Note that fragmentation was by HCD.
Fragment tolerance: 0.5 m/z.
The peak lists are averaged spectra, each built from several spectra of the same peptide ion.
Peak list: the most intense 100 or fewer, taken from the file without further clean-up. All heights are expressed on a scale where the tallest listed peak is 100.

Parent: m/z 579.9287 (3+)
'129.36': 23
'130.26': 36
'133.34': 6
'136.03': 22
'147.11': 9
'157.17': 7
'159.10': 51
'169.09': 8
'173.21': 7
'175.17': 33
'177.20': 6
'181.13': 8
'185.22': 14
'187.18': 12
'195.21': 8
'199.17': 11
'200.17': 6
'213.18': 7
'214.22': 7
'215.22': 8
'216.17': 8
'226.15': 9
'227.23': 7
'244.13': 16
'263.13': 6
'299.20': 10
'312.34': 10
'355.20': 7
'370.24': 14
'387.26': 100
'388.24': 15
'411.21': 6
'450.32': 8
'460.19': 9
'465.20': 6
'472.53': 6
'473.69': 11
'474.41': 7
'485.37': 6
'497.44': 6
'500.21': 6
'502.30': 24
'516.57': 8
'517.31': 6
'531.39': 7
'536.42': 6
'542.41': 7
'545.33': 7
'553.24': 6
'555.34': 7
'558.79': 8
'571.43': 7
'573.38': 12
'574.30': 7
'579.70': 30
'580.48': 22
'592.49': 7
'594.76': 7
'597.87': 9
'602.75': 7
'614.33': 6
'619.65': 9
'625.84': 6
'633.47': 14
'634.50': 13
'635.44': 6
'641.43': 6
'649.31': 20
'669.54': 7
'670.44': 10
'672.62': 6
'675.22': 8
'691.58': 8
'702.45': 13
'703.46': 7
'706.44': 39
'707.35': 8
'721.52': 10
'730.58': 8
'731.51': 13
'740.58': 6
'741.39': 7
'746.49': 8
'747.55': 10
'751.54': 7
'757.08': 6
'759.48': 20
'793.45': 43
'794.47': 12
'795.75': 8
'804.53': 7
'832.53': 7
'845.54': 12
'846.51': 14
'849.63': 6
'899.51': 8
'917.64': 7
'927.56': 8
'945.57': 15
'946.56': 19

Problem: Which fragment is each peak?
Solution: y1 = 175.17, y3 = 387.26, y4 = 502.30, y5 = 649.31, y6 = 706.44, y7 = 793.45, b2 = 244.13, b3^2 = 187.18, b4 = 460.19, b5 = 573.38, b6 = 702.45, b7 = 759.48, b8 = 945.57, y1-H2O = 157.17, y3-NH3 = 370.24, b3-H2O = 355.20, b5-H2O = 555.34, b7-H2O = 741.39, a2 = 216.17, W immonium = 159.10, y3+i = 388.24, b6+i = 703.46, y6+i = 707.35, y7+i = 794.47

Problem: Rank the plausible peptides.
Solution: KDESIEGWSGFDPDR
Chance of being right: 0.99
Could also be: none in contention